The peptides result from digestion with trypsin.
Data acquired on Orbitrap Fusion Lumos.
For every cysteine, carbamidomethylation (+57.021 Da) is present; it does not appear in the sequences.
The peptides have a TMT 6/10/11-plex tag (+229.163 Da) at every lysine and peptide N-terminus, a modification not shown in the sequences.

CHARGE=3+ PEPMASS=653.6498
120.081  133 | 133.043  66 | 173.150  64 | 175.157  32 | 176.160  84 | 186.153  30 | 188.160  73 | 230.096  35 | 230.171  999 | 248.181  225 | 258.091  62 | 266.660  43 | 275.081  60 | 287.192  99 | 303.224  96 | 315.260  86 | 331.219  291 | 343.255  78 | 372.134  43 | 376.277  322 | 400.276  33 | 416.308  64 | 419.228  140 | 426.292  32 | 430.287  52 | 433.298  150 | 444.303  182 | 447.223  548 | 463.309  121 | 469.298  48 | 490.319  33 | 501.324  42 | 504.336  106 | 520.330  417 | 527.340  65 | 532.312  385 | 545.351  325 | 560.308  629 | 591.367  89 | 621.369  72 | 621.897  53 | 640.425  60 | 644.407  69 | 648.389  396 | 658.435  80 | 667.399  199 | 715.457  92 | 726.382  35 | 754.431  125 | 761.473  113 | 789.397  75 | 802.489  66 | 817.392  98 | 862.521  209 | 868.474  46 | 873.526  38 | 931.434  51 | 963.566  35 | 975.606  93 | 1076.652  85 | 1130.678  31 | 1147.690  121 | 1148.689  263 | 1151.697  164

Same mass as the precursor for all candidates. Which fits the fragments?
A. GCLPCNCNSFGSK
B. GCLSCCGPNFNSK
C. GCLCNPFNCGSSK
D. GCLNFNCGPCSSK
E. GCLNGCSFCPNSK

Option A, GCLPCNCNSFGSK.

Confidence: confident
Annotated peaks: [(376.277, "y1"), (463.309, "y2"), (520.330, "y3"), (667.399, "y4"), (754.431, "y5"), (868.474, "y6"), (287.192, "b1"), (447.223, "b2"), (560.308, "b3"), (817.392, "b5"), (931.434, "b6"), (419.228, "a2"), (532.312, "a3"), (789.397, "a5"), (372.134, "int PCN"), (120.081, "imm(F)"), (133.043, "imm(C(cam))"), (230.171, "whole tag")]
Probably co-isolated: TLTIGSAGK (2+), giving y2 433.298, b2 444.303, y3 504.336, b3 545.351, y4 591.367, y5 648.389, b4 658.435, b5 715.457, y6 761.473, b6 802.489, y7 862.521, b7 873.526, y8 975.606